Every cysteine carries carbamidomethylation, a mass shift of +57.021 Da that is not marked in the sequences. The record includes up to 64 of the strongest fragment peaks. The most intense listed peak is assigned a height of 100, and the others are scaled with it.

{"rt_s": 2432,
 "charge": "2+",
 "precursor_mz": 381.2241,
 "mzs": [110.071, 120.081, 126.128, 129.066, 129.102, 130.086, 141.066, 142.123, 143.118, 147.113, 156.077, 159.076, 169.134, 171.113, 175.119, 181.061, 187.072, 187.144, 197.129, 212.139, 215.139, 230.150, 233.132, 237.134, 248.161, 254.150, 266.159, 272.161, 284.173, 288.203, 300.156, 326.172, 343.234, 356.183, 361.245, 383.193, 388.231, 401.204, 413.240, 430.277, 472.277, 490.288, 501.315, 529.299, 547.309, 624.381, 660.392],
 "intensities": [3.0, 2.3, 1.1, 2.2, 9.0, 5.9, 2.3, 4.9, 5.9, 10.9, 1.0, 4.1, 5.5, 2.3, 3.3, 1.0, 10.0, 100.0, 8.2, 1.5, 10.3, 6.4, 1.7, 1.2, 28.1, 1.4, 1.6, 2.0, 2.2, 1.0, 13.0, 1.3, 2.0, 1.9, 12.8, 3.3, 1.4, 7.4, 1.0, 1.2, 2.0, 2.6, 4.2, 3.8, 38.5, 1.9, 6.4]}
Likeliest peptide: TLGELTK (99%)
Modifications: none | Theoretical neutral mass: 760.4331 Da | Share of listed intensity explained: 87% | Source protein: Phosphomethylpyrimidine synthase (thiC, P9WG79) | Taxon: Mycobacterium tuberculosis | Measured neutral mass: 760.434 Da | Residues whose order the peaks leave open: none
Fragment assignments: 129.102 = y_1-H2O | 130.086 = y_1-NH3 | 143.118 = int. LG-CO | 147.113 = y_1 | 159.076 = int. GE-CO | 171.113 = int. LG | 187.072 = int. GE | 187.144 = a_2 | 197.129 = b_2-H2O | 215.139 = b_2 | 230.150 = y_2-H2O | 237.134 = y_4-NH3++ | 248.161 = y_2 | 254.150 = b_3-H2O | 272.161 = b_3 | 300.156 = int. LGE | 343.234 = y_3-H2O | 361.245 = y_3 | 383.193 = b_4-H2O | 401.204 = b_4 | 413.240 = int. LGEL | 472.277 = y_4-H2O | 490.288 = y_4 | 529.299 = y_5-H2O | 547.309 = y_5 | 660.392 = y_6

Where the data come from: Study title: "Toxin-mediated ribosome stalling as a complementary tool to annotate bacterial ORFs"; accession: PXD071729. Species of origin: Mycobacterium tuberculosis H37Rv. Cultures induced with anhydrotetracycline 36 h, labelled with azidohomoalanine 12 h; newly synthesized proteins captured on alkyne click-chemistry resin, on-column trypsin digestion; label-free LC-MS/MS on Orbitrap Eclipse. The sample was digested using trypsin. The peptides were measured on Orbitrap Eclipse.